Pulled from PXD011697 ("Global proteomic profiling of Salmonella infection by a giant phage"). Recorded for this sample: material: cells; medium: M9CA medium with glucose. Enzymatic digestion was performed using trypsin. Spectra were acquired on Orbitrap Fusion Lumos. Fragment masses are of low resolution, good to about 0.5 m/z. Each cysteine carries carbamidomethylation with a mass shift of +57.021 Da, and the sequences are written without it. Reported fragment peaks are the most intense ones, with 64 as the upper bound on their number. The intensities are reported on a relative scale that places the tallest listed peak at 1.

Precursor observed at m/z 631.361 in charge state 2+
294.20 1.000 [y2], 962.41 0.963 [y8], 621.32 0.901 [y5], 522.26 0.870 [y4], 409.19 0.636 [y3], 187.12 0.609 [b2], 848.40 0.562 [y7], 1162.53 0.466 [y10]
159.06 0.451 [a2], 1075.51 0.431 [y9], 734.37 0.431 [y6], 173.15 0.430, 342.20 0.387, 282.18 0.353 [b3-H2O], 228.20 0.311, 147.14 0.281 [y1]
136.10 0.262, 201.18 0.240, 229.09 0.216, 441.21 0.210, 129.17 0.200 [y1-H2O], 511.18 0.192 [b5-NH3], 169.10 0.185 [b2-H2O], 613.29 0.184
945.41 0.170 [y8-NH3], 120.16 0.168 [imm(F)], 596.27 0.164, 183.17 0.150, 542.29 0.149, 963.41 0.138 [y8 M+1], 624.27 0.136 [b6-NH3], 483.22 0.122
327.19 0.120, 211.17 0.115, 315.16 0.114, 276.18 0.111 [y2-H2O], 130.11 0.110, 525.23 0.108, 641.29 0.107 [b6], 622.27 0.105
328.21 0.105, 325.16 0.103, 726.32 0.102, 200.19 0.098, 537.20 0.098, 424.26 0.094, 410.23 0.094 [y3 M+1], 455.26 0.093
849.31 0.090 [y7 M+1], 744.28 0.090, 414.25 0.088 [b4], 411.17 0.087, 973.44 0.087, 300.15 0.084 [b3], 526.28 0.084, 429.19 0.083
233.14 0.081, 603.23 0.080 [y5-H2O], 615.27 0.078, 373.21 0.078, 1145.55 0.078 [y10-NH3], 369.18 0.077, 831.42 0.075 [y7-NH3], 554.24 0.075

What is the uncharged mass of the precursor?
Neutral mass: 1260.707 Da; formula: (m/z − 1.00728) × 2.

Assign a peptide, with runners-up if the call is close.
#1 VSLNNLVLDFK, high, 99%

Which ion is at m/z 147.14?
m/z 147.14, ion y1, the last residue (K), charge 1+.

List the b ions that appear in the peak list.
b2, b3, b4 and b6.